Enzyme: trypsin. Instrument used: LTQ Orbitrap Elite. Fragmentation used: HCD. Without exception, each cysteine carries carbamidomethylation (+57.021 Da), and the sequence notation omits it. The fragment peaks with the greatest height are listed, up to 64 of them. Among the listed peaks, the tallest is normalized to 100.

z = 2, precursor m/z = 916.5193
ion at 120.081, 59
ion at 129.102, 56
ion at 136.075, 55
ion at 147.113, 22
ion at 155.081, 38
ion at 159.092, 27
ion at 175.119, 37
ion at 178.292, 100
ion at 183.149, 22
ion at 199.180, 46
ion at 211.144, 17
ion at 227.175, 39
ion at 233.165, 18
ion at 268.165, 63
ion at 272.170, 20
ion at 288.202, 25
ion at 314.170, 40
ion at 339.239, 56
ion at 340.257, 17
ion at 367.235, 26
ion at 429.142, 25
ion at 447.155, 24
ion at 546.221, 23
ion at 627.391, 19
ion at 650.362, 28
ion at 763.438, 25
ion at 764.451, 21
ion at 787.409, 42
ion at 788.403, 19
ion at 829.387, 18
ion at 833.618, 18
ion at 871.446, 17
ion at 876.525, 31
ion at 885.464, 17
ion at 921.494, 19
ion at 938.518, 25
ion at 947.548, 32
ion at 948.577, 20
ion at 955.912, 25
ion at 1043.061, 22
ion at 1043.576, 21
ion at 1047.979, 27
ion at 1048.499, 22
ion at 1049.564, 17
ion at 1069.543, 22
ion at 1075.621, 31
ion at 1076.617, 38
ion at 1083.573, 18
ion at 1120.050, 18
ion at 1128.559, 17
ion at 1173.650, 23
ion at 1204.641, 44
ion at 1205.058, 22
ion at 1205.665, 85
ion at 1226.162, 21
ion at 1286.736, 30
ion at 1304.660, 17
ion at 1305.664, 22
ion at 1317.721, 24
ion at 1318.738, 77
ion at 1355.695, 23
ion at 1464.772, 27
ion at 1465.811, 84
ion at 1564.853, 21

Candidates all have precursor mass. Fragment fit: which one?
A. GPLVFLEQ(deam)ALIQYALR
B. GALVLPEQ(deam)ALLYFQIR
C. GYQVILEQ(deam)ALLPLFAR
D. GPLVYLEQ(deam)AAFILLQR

A

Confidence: confident
Annotated peaks: y10 1205.67, y12 1465.81, y11 1318.74, b3 268.17, Imm-F 120.08, a4 339.24, Imm-Y 136.08, int(Q(deam)AL) 314.17, b2 155.08, y9 1076.62, y1 175.12, y7 876.53, y5 650.36, b4 367.24, y6 763.44, y2 288.20, y13 1564.85, b6 627.39, b8 885.46